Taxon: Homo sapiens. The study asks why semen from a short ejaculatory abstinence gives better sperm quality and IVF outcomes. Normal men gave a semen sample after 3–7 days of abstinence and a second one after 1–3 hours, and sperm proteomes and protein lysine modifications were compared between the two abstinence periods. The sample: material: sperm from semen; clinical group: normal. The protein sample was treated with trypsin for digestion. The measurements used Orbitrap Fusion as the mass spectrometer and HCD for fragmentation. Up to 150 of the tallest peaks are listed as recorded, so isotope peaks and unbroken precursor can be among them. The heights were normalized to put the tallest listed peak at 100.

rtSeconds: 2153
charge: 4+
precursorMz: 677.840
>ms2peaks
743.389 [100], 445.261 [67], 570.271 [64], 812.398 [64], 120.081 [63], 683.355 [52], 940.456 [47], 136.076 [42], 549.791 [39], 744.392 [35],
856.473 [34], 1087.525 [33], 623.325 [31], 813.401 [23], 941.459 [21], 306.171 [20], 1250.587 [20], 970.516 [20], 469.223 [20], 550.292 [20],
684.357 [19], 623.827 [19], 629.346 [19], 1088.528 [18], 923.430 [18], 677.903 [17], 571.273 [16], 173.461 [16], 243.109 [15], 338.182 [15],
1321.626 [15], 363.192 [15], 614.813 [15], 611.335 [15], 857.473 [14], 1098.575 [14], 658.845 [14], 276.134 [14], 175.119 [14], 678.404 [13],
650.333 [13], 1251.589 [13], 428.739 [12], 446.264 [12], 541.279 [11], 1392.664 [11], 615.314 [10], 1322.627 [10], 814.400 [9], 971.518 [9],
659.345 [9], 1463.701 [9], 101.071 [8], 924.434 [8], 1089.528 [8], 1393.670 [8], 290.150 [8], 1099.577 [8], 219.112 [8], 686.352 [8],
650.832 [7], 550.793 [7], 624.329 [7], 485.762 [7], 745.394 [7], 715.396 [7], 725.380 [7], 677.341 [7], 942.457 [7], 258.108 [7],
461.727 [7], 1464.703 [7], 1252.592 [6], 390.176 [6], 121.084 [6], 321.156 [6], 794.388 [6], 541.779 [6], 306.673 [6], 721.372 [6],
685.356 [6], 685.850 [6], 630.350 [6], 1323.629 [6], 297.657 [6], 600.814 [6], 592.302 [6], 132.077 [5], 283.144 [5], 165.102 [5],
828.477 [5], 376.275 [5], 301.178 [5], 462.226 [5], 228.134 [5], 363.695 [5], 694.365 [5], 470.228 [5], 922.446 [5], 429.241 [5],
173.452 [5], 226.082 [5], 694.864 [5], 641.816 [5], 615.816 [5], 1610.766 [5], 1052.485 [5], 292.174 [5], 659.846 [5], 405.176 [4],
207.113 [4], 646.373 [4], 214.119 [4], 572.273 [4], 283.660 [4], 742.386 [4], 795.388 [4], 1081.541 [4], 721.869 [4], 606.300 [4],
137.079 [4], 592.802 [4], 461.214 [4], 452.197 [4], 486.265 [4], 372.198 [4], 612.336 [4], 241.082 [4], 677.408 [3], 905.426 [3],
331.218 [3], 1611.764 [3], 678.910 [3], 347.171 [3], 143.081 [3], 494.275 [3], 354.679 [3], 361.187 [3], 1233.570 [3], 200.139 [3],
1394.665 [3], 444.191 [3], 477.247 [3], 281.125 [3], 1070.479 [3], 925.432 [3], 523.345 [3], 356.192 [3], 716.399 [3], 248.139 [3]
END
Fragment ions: 101.071: Q immonium, 120.081: F immonium, 121.084: F immonium iso1, 136.076: Y immonium, 137.079: Y immonium iso1, 143.081: internal-AA, 175.119: y1, 200.139: internal-NI-CO, 214.119: internal-AAA, 219.112: internal-FA, 228.134: internal-NI, 243.109: internal-NQ, 248.139: internal-QF-CO, 258.108: internal-QE, 276.134: internal-QF, 290.150: internal-FAA, 321.156: y2-NH3, 331.218: b1, 338.182: y2, 347.171: internal-QFA, 356.192: internal-INQ, 361.187: internal-FAAA, 390.176: internal-NQF, 405.176: internal-FQE, 445.261: b2, 446.264: b2 iso1, 452.197: y3-NH3, 461.214: internal-NQFA, 461.727: y7-H2O^2, 462.226: y7-H2O^2 iso1, 469.223: y3, 470.228: y3 iso1, 570.271: y4, 571.273: y4 iso1, 572.273: y4 iso2, 611.335: b4-H2O, 612.336: b4-H2O iso1, 629.346: b4, 630.350: b4 iso1, 683.355: y5, 684.357: y5 iso1, 685.356: y5 iso2, 715.396: a5, 716.399: a5 iso1, 725.380: b5-H2O, 743.389: b5, 744.392: b5 iso1, 745.394: b5 iso2, 794.388: y6-H2O, 795.388: y6-H2O iso1, 812.398: y6, 813.401: y6 iso1, 814.400: y6 iso2, 828.477: a6, 856.473: b6, 857.473: b6 iso1, 922.446: y7-H2O, 923.430: y7-NH3, 924.434: y7-NH3 iso1, 925.432: y7-NH3 iso2, 940.456: y7, 941.459: y7 iso1, 942.457: y7 iso2, 970.516: b7, 971.518: b7 iso1, 1081.541: b8-NH3, 1087.525: y8, 1088.528: y8 iso1, 1089.528: y8 iso2, 1098.575: b8, 1099.577: b8 iso1, 1233.570: y9-NH3, 1250.587: y9, 1251.589: y9 iso1, 1252.592: y9 iso2, 1321.626: y10, 1322.627: y10 iso1, 1323.629: y10 iso2, 1392.664: y11, 1393.670: y11 iso1, 1394.665: y11 iso2, 1463.701: y12, 1464.703: y12 iso1, 1610.766: y13, 1611.764: y13 iso1
Putative peptide: (tmt)-TNPSNINQFAAAYFQELTMYR, probability 99%
Modified residues: a TMT 6/10/11-plex tag on the N-terminus
Protein: Calcium-binding tyrosine phosphorylation-regulated protein (CABYR, O75952)
Protein's organism: Homo sapiens
Neutral mass: 2707.331 Da